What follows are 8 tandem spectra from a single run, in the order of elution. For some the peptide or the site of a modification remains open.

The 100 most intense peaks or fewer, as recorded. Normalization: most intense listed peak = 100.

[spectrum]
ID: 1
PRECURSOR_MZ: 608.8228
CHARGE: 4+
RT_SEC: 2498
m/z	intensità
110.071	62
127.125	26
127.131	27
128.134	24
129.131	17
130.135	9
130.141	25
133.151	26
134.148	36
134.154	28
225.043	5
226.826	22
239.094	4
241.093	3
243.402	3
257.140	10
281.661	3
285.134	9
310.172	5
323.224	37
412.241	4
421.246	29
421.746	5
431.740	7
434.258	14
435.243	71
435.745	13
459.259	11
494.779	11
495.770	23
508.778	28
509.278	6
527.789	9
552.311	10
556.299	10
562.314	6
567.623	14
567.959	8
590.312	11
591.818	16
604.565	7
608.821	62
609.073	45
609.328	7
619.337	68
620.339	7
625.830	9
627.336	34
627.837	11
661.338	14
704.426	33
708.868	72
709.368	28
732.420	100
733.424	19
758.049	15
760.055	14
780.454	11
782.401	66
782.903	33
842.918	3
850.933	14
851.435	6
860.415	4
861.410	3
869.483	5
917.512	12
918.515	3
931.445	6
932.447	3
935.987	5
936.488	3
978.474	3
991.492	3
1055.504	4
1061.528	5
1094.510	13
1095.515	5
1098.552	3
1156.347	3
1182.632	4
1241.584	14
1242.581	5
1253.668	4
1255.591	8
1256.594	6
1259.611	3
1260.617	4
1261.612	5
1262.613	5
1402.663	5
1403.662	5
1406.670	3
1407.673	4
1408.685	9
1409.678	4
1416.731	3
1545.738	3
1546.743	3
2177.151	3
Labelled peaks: immonium H at 110.071, tag reporter at 127.125, tag reporter at 127.131, tag reporter at 128.134, tag reporter at 129.131, tag reporter at 130.135, tag reporter at 130.141, tag reporter at 133.151, tag reporter at 134.148, tag reporter at 134.154, internal HF-CO at 257.140, internal HF at 285.134, b(1) at 434.258, b(5)²⁺ at 435.243, b(5)²⁺ 13C at 435.745, b(6)²⁺ at 508.778, b(6)²⁺ 13C at 509.278, b(2) at 562.314, y(15)³⁺ at 567.623, y(15)³⁺ 13C at 567.959, precursor-NH3⁴⁺ at 604.565, precursor⁴⁺ at 608.821, precursor⁴⁺ 13C at 609.073, precursor⁴⁺ 13C2 at 609.328, b(3) at 619.337, b(3) 13C at 620.339, a(4) at 704.426, y(13)²⁺ at 708.868, y(13)²⁺ 13C at 709.368, b(4) at 732.420, b(4) 13C at 733.424, y(14)²⁺ at 782.401, y(14)²⁺ 13C at 782.903, y(15)²⁺ at 850.933, y(15)²⁺ 13C at 851.435, b(5) at 869.483, y(17)²⁺ at 935.987, y(17)²⁺ 13C at 936.488, y(18)-NH3²⁺ at 991.492, y(13) at 1416.731
Potential peptides: {"(tmtpro)-EQGLHFIQPGRFVLPGDM(ox)A": "40%", "(tmtpro)-EQGLHFIQPGRFVLP(ox)GDMA": "35%", "(tmtpro)-EQGLHFIQP(ox)GRFVLPGDMA": "15%"}

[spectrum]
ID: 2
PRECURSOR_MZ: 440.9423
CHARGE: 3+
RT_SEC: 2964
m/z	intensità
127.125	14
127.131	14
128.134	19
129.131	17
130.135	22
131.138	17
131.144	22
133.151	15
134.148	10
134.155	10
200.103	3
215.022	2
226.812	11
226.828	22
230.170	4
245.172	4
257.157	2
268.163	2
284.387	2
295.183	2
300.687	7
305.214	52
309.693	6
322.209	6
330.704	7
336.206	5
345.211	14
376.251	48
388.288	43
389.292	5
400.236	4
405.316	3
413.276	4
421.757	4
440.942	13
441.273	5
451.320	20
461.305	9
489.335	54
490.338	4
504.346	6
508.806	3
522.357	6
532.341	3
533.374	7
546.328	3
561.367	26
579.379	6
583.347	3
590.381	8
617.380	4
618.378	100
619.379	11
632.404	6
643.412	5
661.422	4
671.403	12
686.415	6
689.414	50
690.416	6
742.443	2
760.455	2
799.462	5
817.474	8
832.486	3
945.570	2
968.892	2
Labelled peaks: no ion series assigned
Potential peptides: no peptide assigned

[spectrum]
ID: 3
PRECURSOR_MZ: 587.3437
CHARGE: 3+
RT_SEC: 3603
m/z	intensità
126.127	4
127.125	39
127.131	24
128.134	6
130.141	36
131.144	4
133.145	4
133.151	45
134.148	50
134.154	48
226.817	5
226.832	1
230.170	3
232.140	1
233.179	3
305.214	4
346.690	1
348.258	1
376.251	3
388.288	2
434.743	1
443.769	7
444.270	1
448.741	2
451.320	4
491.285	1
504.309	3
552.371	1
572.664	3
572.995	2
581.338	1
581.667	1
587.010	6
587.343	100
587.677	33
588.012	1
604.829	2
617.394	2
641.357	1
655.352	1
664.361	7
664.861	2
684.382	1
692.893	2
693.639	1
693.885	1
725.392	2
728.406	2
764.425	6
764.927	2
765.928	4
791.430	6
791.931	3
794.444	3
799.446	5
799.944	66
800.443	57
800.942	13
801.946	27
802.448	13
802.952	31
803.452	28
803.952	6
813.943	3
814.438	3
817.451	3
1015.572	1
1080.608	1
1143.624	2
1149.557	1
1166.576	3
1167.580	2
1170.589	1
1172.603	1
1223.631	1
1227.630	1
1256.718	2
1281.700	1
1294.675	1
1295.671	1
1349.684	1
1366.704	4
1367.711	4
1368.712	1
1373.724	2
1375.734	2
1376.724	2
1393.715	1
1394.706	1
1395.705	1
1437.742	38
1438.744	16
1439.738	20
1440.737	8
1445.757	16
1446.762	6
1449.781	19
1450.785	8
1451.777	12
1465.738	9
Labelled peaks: tag reporter at 126.127, tag reporter at 127.125, tag reporter at 127.131, tag reporter at 128.134, tag reporter at 130.141, tag reporter at 131.144, tag reporter at 133.145, tag reporter at 133.151, tag reporter at 134.148, tag reporter at 134.154, intact tag at 305.214, a(1) at 348.258, b(1) at 376.251, y(1) at 451.320, b(2) at 504.309, y(2) at 552.371, precursor-H2O³⁺ at 581.338, precursor-NH3³⁺ at 581.667, precursor³⁺ at 587.343, precursor³⁺ 13C at 587.677, precursor³⁺ 13C2 at 588.012, b(3) at 617.394, y(9)-NH3²⁺ at 684.382, y(9)²⁺ at 692.893, y(6) at 1015.572, b(7) at 1080.608, y(7) at 1143.624, y(8) at 1256.718
Potential peptides: {"(tmtpro)-AQLQEIAQTK(tmtpro), carrying a sodium ion in place of a proton (+21.982 Da) at an undetermined site": "40%"}

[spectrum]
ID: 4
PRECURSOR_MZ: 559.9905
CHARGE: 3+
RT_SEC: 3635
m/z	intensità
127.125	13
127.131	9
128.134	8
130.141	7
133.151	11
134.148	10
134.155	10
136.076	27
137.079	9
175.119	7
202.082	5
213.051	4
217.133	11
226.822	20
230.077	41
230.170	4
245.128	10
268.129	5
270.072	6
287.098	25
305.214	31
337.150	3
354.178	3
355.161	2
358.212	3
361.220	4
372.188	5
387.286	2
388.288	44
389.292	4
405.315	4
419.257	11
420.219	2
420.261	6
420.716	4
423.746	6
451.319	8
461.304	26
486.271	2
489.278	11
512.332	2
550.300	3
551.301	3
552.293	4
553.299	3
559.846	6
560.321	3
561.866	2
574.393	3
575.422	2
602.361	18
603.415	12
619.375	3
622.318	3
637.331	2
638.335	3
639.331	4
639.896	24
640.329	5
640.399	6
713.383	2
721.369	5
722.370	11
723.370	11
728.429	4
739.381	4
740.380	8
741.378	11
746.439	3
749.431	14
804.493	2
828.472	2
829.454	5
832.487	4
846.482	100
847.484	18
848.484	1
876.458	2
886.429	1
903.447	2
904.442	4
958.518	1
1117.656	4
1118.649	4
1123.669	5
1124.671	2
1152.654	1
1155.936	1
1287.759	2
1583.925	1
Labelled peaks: tag reporter at 127.125, tag reporter at 127.131, tag reporter at 128.134, tag reporter at 130.141, tag reporter at 133.151, tag reporter at 134.148, tag reporter at 134.155, y(1) at 175.119, a(2) at 202.082, b(2)-NH3 at 213.051, internal PF-CO at 217.133, b(2) at 230.077, internal PF at 245.128, b(3)-NH3 at 270.072, b(3) at 287.098, intact tag at 305.214, internal PFI at 358.212, y(3) at 361.220, y(7)²⁺ at 423.746, internal PFIQ at 486.271, y(4) at 489.278, y(5) at 602.361, internal GIK(tmtpro) at 603.415, y(8)²⁺ at 639.896, y(8)²⁺ 13C at 640.399, y(6) at 749.431, a(5) at 804.493, y(7)-H2O at 828.472, y(7)-NH3 at 829.454, b(5) at 832.487, y(7) at 846.482, y(7) 13C at 847.484, y(7) 13C2 at 848.484
Potential peptides: {"NDGIK(tmtpro)PFIQSVR": "99%"}
Intensity explained: 57%; Backbone bonds with an ion: 9 of 11

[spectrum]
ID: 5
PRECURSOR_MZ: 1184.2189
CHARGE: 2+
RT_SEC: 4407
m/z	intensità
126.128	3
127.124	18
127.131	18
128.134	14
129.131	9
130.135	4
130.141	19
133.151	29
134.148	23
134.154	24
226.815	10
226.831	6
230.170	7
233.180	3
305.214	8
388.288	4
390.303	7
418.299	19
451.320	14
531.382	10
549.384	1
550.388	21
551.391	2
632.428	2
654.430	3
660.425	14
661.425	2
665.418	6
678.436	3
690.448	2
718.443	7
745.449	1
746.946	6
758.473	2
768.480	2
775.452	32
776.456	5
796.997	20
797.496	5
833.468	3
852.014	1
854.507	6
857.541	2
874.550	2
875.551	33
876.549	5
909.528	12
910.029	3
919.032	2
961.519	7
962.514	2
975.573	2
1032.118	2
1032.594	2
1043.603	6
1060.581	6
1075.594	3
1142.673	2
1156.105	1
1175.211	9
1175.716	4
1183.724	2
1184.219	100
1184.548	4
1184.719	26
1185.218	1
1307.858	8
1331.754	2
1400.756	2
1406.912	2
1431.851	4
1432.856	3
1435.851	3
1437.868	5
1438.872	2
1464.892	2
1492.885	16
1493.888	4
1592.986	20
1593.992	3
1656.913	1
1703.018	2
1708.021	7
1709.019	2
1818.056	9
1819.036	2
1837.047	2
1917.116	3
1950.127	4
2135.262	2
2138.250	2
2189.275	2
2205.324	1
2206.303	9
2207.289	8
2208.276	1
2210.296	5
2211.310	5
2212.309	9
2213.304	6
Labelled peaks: tag reporter at 126.128, tag reporter at 127.124, tag reporter at 127.131, tag reporter at 128.134, tag reporter at 129.131, tag reporter at 130.135, tag reporter at 130.141, tag reporter at 133.151, tag reporter at 134.148, tag reporter at 134.154, intact tag at 305.214, a(1) at 390.303, b(1) at 418.299, y(1) at 451.320, b(2) at 531.382, y(2) at 550.388, y(2) 13C at 551.391, a(3) at 632.428, y(6)²⁺ at 654.430, b(3) at 660.425, b(3) 13C at 661.425, y(3) at 665.418, internal GEVK(tmtpro) at 718.443, b(8)²⁺ at 746.946, internal EVK(tmtpro)P at 758.473, y(8)²⁺ at 768.480, b(4) at 775.452, b(4) 13C at 776.456, y(9)²⁺ at 796.997, y(9)²⁺ 13C at 797.496, b(10)²⁺ at 852.014, y(10)²⁺ at 854.507, y(5)-H2O at 857.541, y(5) at 875.551, y(5) 13C at 876.549, b(11)²⁺ at 909.528, b(11)²⁺ 13C at 910.029, y(11)²⁺ at 919.032, b(6) at 961.519, b(6) 13C at 962.514, y(12)²⁺ at 975.573, a(7) at 1032.594, b(7) at 1060.581, precursor-H2O²⁺ at 1175.211, precursor-H2O²⁺ 13C at 1175.716, precursor²⁺ at 1184.219, precursor²⁺ 13C at 1184.719, precursor²⁺ 13C2 at 1185.218, y(6) at 1307.858, y(7) at 1406.912, a(8) at 1464.892, b(8) at 1492.885, b(8) 13C at 1493.888, y(9) at 1592.986, y(9) 13C at 1593.992, b(10) at 1703.018, y(10) at 1708.021, y(10) 13C at 1709.019, b(11) at 1818.056, y(11)-H2O at 1819.036, y(11) at 1837.047, b(12) at 1917.116, y(12) at 1950.127
Potential peptides: {"(tmtpro)-ILEN(deam)GEVK(tmtpro)PLDVK(tmtpro)": "99%"}
Intensity explained: 83%; Backbone bonds with an ion: 11 of 12

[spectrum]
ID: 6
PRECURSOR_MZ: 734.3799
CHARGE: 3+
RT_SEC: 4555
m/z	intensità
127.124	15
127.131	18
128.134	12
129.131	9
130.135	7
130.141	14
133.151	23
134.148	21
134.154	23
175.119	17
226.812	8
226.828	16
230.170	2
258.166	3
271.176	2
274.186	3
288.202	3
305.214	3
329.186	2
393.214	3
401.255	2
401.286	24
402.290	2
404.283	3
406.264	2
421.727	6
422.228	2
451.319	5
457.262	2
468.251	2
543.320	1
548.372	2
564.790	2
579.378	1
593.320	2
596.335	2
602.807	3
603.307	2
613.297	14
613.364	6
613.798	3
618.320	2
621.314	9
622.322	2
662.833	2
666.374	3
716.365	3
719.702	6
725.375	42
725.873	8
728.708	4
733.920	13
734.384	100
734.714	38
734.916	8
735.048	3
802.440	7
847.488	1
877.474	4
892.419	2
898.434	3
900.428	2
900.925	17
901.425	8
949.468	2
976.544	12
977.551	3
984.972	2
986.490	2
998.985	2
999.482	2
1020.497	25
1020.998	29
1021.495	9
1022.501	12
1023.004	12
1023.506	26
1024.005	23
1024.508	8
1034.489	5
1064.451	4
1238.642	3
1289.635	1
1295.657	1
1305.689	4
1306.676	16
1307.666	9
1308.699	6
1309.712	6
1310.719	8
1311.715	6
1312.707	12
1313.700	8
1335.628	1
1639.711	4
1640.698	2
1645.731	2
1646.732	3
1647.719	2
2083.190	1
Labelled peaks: tag reporter at 127.124, tag reporter at 127.131, tag reporter at 128.134, tag reporter at 129.131, tag reporter at 130.135, tag reporter at 130.141, tag reporter at 133.151, tag reporter at 134.148, tag reporter at 134.154, y(1) at 175.119, y(2)-NH3 at 271.176, y(2) at 288.202, intact tag at 305.214, b(3)²⁺ at 329.186, b(4)²⁺ at 393.214, y(3) at 401.286, y(3) 13C at 402.290, b(1) at 406.264, b(5)²⁺ at 421.727, b(5)²⁺ 13C at 422.228, b(2) at 543.320, y(5)-NH3 at 596.335, b(8)²⁺ at 613.297, y(5) at 613.364, b(8)²⁺ 13C at 613.798, b(9)²⁺ at 662.833, precursor-NH3³⁺ at 728.708, precursor³⁺ at 734.384, precursor³⁺ 13C at 734.714, precursor³⁺ 13C2 at 735.048, y(7) at 877.474, b(13)-NH3²⁺ at 892.419, y(15)²⁺ at 898.434, b(13)²⁺ at 900.925, b(13)²⁺ 13C at 901.425, y(8) at 976.544, y(8) 13C at 977.551
Potential peptides: {"(tmtpro)-THNQGVFDVYTPDILR, carrying a sodium ion in place of a proton (+21.982 Da) at an undetermined site": "90%"}

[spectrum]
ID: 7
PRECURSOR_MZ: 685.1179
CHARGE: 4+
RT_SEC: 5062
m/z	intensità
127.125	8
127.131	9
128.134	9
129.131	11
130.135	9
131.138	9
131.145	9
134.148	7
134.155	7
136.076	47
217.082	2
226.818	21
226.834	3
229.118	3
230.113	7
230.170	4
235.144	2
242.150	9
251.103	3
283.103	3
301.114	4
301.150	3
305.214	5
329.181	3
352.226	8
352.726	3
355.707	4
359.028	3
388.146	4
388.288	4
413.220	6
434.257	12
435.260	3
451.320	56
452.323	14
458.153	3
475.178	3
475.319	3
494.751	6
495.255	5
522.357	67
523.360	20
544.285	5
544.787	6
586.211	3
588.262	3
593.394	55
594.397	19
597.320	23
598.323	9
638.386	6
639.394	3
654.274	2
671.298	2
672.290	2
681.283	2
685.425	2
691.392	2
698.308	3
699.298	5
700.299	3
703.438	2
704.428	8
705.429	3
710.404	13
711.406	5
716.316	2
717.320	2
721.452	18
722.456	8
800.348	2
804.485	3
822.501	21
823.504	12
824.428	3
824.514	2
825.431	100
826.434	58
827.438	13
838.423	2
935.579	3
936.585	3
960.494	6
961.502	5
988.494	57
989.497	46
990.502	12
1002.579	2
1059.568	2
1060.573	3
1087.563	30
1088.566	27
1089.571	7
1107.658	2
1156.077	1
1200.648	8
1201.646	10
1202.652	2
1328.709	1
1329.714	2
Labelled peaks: tag reporter at 127.125, tag reporter at 127.131, tag reporter at 128.134, tag reporter at 129.131, tag reporter at 130.135, tag reporter at 131.138, tag reporter at 131.145, tag reporter at 134.148, tag reporter at 134.155, immonium Y at 136.076, internal ID at 229.118, internal QT at 230.113, internal LQ at 242.150, internal TQA at 301.150, intact tag at 305.214, internal NIT at 329.181, b(1) at 434.257, b(1) 13C at 435.260, y(1) at 451.320, y(1) 13C at 452.323, y(2) at 522.357, y(2) 13C at 523.360, y(3) at 593.394, y(3) 13C at 594.397, b(2) at 597.320, b(2) 13C at 598.323, y(4)-H2O at 703.438, y(4)-NH3 at 704.428, y(4)-NH3 13C at 705.429, b(3) at 710.404, b(3) 13C at 711.406, y(4) at 721.452, y(4) 13C at 722.456, y(5)-H2O at 804.485, y(5) at 822.501, y(5) 13C at 823.504, y(5) 13C2 at 824.514, b(4) at 825.431, b(4) 13C at 826.434, b(4) 13C2 at 827.438, y(6) at 935.579, y(6) 13C at 936.585, a(5) at 960.494, a(5) 13C at 961.502, b(5) at 988.494, b(5) 13C at 989.497, b(5) 13C2 at 990.502, a(6) at 1059.568, b(6) at 1087.563, b(6) 13C at 1088.566, b(6) 13C2 at 1089.571, b(7) at 1200.648, b(7) 13C at 1201.646, b(7) 13C2 at 1202.652, b(8) at 1328.709, b(8) 13C at 1329.714
Potential peptides: {"(tmtpro)-EYIDYVLQTSDGNITQAAK(tmtpro)": "75%", "(tmtpro)-EYIDYVLQSSEGNITQAAK(tmtpro)": "15%"}

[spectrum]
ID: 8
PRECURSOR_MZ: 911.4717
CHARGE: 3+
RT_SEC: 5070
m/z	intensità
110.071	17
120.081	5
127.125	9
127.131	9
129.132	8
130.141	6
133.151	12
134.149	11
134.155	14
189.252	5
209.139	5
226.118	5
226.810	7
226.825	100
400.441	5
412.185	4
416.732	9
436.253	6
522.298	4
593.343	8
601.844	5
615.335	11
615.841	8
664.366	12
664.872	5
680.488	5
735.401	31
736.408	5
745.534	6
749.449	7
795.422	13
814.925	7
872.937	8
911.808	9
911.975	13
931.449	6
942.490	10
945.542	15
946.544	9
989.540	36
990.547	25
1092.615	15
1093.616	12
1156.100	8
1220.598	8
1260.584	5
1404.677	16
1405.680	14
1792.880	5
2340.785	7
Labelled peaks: immonium H at 110.071, immonium F at 120.081, tag reporter at 127.125, tag reporter at 127.131, tag reporter at 129.132, tag reporter at 130.141, tag reporter at 133.151, tag reporter at 134.149, tag reporter at 134.155, b(1) at 436.253, y(4) at 522.298, y(5) at 593.343, b(8)²⁺ at 615.335, b(8)²⁺ 13C at 615.841, b(3) at 664.366, b(4) at 735.401, b(4) 13C at 736.408, b(12)²⁺ at 814.925, b(6) at 945.542, b(6) 13C at 946.544, y(9) at 989.540, y(9) 13C at 990.547, b(7) at 1092.615, b(7) 13C at 1093.616, b(20)-NH3²⁺ at 1220.598, y(13) at 1404.677, y(13) 13C at 1405.680
Potential peptides: {"(tmtpro)-MVQ(deam)APIFHVNADDPEAVAFVTR": "95%"}
Intensity explained: 57%; Backbone bonds with an ion: 11 of 21

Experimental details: Cleavage enzyme: trypsin. For these measurements the instrument was Orbitrap Fusion Lumos.